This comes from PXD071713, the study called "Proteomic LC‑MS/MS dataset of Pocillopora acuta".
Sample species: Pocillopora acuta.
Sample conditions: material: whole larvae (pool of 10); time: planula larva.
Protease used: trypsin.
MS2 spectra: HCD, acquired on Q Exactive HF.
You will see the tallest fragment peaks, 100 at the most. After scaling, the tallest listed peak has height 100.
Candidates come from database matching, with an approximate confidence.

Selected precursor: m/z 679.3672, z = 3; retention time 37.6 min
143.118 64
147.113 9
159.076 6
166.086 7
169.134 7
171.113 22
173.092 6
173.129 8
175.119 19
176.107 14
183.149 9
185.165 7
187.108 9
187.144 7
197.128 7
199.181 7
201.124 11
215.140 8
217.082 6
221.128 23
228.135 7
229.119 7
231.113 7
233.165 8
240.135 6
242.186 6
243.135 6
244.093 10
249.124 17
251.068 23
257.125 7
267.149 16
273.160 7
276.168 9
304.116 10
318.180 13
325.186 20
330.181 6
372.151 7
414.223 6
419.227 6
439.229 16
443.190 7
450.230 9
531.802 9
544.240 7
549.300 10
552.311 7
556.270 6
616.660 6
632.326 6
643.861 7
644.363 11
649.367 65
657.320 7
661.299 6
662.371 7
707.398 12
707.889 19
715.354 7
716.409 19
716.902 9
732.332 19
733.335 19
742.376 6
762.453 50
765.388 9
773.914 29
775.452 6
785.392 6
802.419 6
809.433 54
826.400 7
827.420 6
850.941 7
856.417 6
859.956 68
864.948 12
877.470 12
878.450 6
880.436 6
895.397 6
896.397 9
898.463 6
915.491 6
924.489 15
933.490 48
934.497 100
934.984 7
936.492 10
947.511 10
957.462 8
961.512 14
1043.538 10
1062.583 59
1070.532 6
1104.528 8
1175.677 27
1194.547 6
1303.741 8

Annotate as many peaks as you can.
a2+ = 143.12, b2+ = 171.11, internal-TA = 173.09, y1+ = 175.12, internal-DL-CO = 201.12, internal-FT-CO = 221.13, internal-DL = 229.12, internal-FT-H2O = 231.11, internal-LK = 242.19, internal-DQ = 244.09, internal-FT = 249.12, internal-QQ = 257.13, y2+ = 276.17, b3+ = 318.18, y5++ = 325.19, internal-DQQ = 372.15, b4+ = 419.23, y3+ = 439.23, internal-ADQQ = 443.19, y9++ = 531.80, y4+ = 552.31, y11-NH3++ = 643.86, y11-NH3++ isotope = 644.36, y5+ = 649.37, y12-H2O++ = 707.40, y12-NH3++ = 707.89, y12++ = 716.41, y6+ = 762.45, y13++ = 773.91, y14++ = 809.43, y15-H2O++ = 850.94, y15++ = 859.96, y7+ = 877.47, y16-H2O++ = 924.49, y16++ = 933.49, y8+ = 934.50, b9-NH3+ = 957.46, y9+ = 1062.58, y10+ = 1175.68, y11+ = 1303.74

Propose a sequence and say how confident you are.
GLFTADQQLKGDLPIYTR, 99%

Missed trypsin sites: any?
1; cleavage was missed after K10.

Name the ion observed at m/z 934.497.
The peak at m/z 934.497 is y8+: the last 8 residues (GDLPIYTR), charge 1+.

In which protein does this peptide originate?
Protein DD3-3 (PMEA_00019918, A0AAU9XAP8, Pocillopora meandrina), residues 190 to 207; number of other genes with the same peptide: 1.

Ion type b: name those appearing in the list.
b2, b3 and b4.